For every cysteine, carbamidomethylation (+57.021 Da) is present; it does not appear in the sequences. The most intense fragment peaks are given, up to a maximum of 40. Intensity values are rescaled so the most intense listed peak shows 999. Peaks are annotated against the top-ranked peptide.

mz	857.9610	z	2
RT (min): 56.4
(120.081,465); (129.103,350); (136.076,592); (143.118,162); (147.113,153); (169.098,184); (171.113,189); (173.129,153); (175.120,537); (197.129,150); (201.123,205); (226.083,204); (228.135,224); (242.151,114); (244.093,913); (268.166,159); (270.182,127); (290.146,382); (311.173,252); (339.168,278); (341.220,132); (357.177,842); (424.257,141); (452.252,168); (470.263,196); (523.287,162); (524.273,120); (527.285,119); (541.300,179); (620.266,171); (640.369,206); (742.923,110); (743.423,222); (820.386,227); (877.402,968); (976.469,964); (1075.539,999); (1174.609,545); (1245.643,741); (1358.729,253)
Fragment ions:
mz,ion
175.120,y1
290.146,y2
620.266,y5
820.386,y7
877.402,y8
976.469,y9
1075.539,y10
1174.609,y11
1245.643,y12
1358.729,y13
244.093,b2
357.177,b3
470.263,b4
541.300,b5
640.369,b6
226.083,b2-H2O
339.168,b3-H2O
452.252,b4-H2O
523.287,b5-H2O
524.273,b5-NH3
143.118,AV-CO internal
171.113,AV internal
173.129,TV-CO internal
201.123,TV internal
228.135,NL internal
270.182,AVV internal
341.220,NLI internal
Proposed sequence: ENLIAVVVGTVTNDDR, 99%
Chemical formula: C72H123N21O27 | Monoisotopic mass: 1713.8897 Da | Bond coverage: 11 of 15 | Order taken from the database: E1-N2, T10-V11, T12-D14

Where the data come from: Protease: trypsin. Data were collected on Q Exactive HF.